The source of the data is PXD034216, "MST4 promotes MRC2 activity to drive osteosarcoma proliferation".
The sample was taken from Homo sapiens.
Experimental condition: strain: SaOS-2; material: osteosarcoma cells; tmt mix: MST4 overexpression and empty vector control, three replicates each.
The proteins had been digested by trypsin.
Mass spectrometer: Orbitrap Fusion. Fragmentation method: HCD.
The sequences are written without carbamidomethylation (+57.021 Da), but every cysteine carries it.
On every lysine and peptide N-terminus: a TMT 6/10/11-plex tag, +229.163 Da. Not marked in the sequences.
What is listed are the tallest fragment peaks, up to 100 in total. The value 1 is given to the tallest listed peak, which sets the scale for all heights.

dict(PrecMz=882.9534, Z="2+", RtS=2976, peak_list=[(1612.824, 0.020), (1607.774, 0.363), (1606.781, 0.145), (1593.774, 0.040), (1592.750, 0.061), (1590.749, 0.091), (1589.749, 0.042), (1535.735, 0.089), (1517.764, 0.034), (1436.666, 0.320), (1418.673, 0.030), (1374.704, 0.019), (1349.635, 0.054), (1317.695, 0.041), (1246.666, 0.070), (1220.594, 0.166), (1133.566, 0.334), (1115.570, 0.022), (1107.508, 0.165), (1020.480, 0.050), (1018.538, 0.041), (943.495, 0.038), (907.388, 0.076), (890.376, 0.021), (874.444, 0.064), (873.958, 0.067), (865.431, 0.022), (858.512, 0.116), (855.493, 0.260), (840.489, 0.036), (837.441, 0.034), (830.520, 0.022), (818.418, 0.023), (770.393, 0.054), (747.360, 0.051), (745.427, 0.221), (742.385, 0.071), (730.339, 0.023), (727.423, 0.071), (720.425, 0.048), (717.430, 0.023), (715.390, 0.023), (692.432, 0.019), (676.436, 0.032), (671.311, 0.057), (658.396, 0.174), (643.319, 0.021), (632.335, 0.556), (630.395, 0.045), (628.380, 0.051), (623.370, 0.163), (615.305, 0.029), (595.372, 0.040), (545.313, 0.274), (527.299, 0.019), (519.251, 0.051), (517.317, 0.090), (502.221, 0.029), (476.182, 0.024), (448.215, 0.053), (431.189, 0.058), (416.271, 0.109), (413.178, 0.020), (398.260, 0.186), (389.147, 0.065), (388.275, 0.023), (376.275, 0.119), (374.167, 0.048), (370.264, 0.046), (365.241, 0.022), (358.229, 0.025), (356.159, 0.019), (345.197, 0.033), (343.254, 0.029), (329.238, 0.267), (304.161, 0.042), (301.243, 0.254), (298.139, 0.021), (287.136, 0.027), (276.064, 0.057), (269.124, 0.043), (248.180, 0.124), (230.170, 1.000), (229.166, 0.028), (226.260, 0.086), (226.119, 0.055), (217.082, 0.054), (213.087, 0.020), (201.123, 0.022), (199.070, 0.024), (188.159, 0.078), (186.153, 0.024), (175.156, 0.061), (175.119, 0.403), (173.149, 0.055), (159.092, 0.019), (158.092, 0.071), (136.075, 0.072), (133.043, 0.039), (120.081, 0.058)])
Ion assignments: 175.12 y1 +R, 304.16 y2 +E, 448.22 y4 +GS, 519.25 y5 +A, 632.34 y6 +L, 747.36 y7 +D, 907.39 y8 +C, 1020.48 y9 +L, 1107.51 y10 +S, 1220.59 y11 +L, 1349.64 y12 +E, 1436.67 y13 +S, 329.24 b1 +V, 416.27 b2 +S, 545.31 b3 +E, 658.40 b4 +L, 745.43 b5 +S, 858.51 b6 +L, 1018.54 b7 +C, 1133.57 b8 +D, 1317.70 b10 +LA, 1374.70 b11 +G, 158.09 y1-NH3, 287.14 y2-NH3, 374.17 y3-NH3, 431.19 y4-NH3, 502.22 y5-NH3, 615.31 y6-NH3, 730.34 y7-NH3, 398.26 b2-H2O, 527.30 b3-H2O, 727.42 b5-H2O, 301.24 a1, 388.28 a2, 517.32 a3, 717.43 a5, 830.52 a6, 874.44 precursor-NH3²⁺, 199.07 int SE-H2O, 201.12 int LS, 217.08 int SE, 276.06 int CD, 389.15 int LCD, 476.18 int SLCD, 133.04 imm. C(cam), 230.17 whole tag
Proposed peptide: VSELSLCDLAGSER
Conf.: 0.99
PTMs: only the fixed ones
Theoretical neutral mass: 1763.8927 Da
Precursor error: -0.2 ppm
Explained intensity: 65%
Bond coverage: 13 of 13
From protein: Kinesin-like protein KIF20B (KIF20B, Q96Q89)
Order not fixed by the main ion series: none